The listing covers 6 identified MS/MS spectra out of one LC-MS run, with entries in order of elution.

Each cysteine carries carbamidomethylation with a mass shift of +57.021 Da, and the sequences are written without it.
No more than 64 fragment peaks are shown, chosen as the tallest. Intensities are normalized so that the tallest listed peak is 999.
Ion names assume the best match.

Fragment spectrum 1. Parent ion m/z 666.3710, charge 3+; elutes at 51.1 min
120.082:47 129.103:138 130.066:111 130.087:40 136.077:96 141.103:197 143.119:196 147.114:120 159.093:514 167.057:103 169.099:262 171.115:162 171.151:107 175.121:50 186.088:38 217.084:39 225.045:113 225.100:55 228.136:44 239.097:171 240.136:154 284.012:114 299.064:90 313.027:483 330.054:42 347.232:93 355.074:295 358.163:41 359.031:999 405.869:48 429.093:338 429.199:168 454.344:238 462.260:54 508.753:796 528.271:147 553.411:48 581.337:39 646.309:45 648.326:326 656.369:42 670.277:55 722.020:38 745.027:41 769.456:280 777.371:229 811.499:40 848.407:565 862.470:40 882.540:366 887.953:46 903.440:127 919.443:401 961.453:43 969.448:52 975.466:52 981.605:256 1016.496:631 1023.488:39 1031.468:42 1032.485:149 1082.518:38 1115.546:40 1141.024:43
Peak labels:
129.103 y1-18
130.087 y1-17
141.103 internal PA-28
147.114 y1
169.099 internal PA
240.136 internal PAA
347.232 y3
454.344 internal KLLV
462.260 y4
508.753 y10(2+)
528.271 b4
648.326 y6
656.369 b5
769.456 b6
777.371 y7
848.407 y8
882.540 b7
919.443 y9
981.605 b8
1016.496 y10
Candidate sequences: {"[Acetyl]-EEVKKLLVPAAEGEDSLK": 0.98}
Molecular formula: C88H149N21O31; Calculated monoisotopic mass: 1996.0728 Da; Mass error: +9.2 ppm; Share of listed intensity explained: 49%; Organism: Homo sapiens

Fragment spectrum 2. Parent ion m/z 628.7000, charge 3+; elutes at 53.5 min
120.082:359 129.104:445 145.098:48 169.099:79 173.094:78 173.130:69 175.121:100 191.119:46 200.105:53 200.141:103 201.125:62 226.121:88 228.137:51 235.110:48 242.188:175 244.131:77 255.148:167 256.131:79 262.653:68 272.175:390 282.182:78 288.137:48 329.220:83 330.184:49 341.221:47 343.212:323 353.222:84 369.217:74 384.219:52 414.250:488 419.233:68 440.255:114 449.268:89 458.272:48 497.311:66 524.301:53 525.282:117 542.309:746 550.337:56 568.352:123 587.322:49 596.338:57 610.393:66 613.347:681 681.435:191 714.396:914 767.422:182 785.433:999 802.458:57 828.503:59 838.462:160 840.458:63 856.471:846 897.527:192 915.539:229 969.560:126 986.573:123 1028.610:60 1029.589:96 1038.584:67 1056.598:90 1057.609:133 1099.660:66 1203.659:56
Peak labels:
120.082 F immonium
145.098 internal AT-28
169.099 internal PA
173.094 internal AT
173.130 internal SL-28
175.121 y1
200.105 internal AQ
201.125 internal SL
226.121 internal AAT-18
235.110 internal FS
242.188 b2
244.131 internal AAT
255.148 y2-17
256.131 internal SPA
272.175 y2
282.182 internal PAL
329.220 b3
341.221 b7(2+)
343.212 y3
353.222 internal PALA
369.217 internal SPAL
384.219 y8-18(2+)
414.250 y4
419.233 internal LAFS
449.268 b9-18(2+)
458.272 b9(2+)
497.311 b5
525.282 y5-17
542.309 y5
550.337 b11(2+)
587.322 internal PALAFS
610.393 b6
613.347 y6
681.435 b7
714.396 y7
767.422 y8-18
785.433 y8
828.503 b8
838.462 y9-18
856.471 y9
897.527 b9-18
915.539 b9
969.560 y10
1038.584 y11-18
1056.598 y11
1099.660 b11
1203.659 y12
Candidate sequences: {"IKSPALAFSLAATAQAAPR": 0.99}
Molecular formula: C85H142N24O24; Calculated monoisotopic mass: 1883.0629 Da; Mass error: +8.1 ppm; Share of listed intensity explained: 85%; Organism: Homo sapiens

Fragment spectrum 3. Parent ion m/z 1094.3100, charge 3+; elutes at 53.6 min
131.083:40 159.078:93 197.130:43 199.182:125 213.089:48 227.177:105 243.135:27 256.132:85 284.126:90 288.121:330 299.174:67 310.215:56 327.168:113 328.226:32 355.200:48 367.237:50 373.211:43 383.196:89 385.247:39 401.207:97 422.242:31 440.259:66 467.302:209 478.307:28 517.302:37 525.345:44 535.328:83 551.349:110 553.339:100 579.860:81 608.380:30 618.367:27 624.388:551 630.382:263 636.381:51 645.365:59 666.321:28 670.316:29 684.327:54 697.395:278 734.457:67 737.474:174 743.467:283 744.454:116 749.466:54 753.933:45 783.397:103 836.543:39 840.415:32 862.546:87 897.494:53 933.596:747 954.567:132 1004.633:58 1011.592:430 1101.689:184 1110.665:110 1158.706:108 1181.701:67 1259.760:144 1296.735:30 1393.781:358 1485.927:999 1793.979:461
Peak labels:
131.083 internal TG-28
159.078 internal TG
197.130 internal PV
199.182 internal II-28
227.177 internal II
256.132 internal SPA
310.215 internal PVL
327.168 internal TGPA
328.226 internal IIT
385.247 internal IITG
467.302 y9(2+)
478.307 internal PAPVL
551.349 y11(2+)
579.860 y12(2+)
624.388 y6
630.382 y13(2+)
734.457 y15-18(2+)
737.474 y7
743.467 y15(2+)
836.543 y8
933.596 y9
1004.633 y10
1011.592 b20(2+)
1101.689 y11
1158.706 y12
1259.760 y13
1485.927 y15
Candidate sequences: {"[Carbamyl]-KSPALAFSLAATAQAAPRIITGPAPVLPPAALR": 0.85}
Molecular formula: C150H250N42O40; Calculated monoisotopic mass: 3279.8820 Da; Mass error: +8.0 ppm; Share of listed intensity explained: 60%; Organism: Homo sapiens

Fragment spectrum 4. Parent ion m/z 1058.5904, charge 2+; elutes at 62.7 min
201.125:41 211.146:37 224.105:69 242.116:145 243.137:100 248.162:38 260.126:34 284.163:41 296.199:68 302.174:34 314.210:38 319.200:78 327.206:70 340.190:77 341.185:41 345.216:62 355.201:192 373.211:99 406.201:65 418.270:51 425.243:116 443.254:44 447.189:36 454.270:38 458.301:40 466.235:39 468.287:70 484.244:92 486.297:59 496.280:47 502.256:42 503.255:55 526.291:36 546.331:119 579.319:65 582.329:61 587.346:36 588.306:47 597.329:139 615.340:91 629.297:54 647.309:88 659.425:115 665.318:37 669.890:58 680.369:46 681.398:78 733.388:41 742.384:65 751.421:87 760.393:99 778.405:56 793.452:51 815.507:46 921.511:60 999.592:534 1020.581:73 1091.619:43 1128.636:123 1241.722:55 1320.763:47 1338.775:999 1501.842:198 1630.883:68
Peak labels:
201.125 internal SI
211.146 internal PI
242.116 b3-18
243.137 internal LE
248.162 y2
260.126 b3
296.199 internal SIL-18
302.174 y3-17
314.210 internal SIL
319.200 y3
327.206 internal GVLG
340.190 internal PIE
341.185 internal PSGV
345.216 a4
355.201 b4-18
373.211 b4
406.201 internal LEY
418.270 y4
443.254 internal SILE
454.270 internal PSGVL
458.301 a5
468.287 b5-18
486.297 b5
503.255 internal LEYP
546.331 y6
587.346 a6
597.329 b6-18
615.340 b6
669.890 y14(2+)
751.421 y15(2+)
760.393 b7-18
778.405 b7
815.507 y9
999.592 y11
1128.636 y12
1241.722 y13
1320.763 y14-18
1338.775 y14
1501.842 y15
1630.883 y16
Candidate sequences: {"ATSILEYPIEPSGVLGAVATK": 0.99}
Molecular formula: C96H158N22O31; Calculated monoisotopic mass: 2115.1463 Da; Mass error: +9.4 ppm; Share of listed intensity explained: 75%; Organism: Homo sapiens

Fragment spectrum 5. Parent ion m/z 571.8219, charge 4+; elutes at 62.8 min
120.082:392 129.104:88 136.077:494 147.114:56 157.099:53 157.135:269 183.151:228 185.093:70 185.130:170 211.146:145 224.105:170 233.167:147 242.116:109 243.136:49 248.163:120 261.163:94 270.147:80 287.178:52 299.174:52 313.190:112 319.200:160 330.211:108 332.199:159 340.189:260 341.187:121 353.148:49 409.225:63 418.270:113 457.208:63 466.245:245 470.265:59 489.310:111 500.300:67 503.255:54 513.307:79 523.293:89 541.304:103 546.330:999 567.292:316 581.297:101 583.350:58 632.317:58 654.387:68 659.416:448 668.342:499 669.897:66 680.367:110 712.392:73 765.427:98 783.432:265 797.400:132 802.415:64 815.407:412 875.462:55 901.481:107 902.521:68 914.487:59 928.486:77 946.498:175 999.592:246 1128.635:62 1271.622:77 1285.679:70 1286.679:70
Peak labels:
129.104 y1-18
136.077 Y immonium
147.114 y1
157.099 internal GV
183.151 internal PI-28
185.093 internal PS
211.146 internal PI
224.105 internal PSG-18
242.116 internal PSG
243.136 internal LE
248.163 y2
270.147 internal PAT
299.174 internal GAVA
313.190 a4
319.200 y3
330.211 y7(2+)
340.189 internal PIE
341.187 b4
418.270 y4
470.265 internal PATSI
489.310 y5
500.300 y11(2+)
503.255 internal LEYP
513.307 a6
523.293 b6-18
541.304 b6
546.330 y6
581.297 internal PIEPSG
583.350 internal PATSIL
654.387 b7
659.416 y7
669.897 y14(2+)
765.427 b8-18
783.432 b8
928.486 b9-18
946.498 b9
999.592 y11
1128.635 y12
1285.679 b12
1286.679 b12+i
Candidate sequences: {"APATSILEYPIEPSGVLGAVATK": 0.99}
Molecular formula: C104H170N24O33; Calculated monoisotopic mass: 2283.2362 Da; Mass error: +9.7 ppm; Share of listed intensity explained: 61%; Organism: Homo sapiens

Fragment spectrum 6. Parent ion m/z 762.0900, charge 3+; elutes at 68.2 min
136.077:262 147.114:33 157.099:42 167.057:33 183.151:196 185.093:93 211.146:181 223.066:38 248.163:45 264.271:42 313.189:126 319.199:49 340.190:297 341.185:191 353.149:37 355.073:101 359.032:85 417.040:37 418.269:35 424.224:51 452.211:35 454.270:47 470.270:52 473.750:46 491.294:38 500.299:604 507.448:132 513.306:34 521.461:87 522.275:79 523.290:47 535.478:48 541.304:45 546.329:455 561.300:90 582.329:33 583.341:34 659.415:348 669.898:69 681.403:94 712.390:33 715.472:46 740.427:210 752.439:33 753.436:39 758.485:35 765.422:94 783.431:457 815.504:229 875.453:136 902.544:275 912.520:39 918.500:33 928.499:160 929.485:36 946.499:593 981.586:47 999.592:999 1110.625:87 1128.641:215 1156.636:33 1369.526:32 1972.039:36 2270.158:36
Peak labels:
136.077 Y immonium
147.114 y1
157.099 internal GV
183.151 internal PI-28
185.093 internal PS
211.146 internal PI
248.163 y2
313.189 a4
319.199 y3
340.190 internal PIE
341.185 b4
418.269 y4
454.270 internal PSGVL
491.294 y11-18(2+)
500.299 y11(2+)
513.306 a6
523.290 b6-18
541.304 b6
546.329 y6
659.415 y7
758.485 y8
765.422 b8-18
783.431 b8
815.504 y9
902.544 y10
918.500 a9
946.499 b9
981.586 y11-18
999.592 y11
1110.625 y12-18
1128.641 y12
1156.636 b11
Candidate sequences: {"APATSILEYPIEPSGVLGAVATK": 0.98}
Molecular formula: C104H170N24O33; Calculated monoisotopic mass: 2283.2362 Da; Mass error: +5.2 ppm; Share of listed intensity explained: 75%; Organism: Homo sapiens

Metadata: The sample was obtained from Homo sapiens. Fragmentation was done with HCD.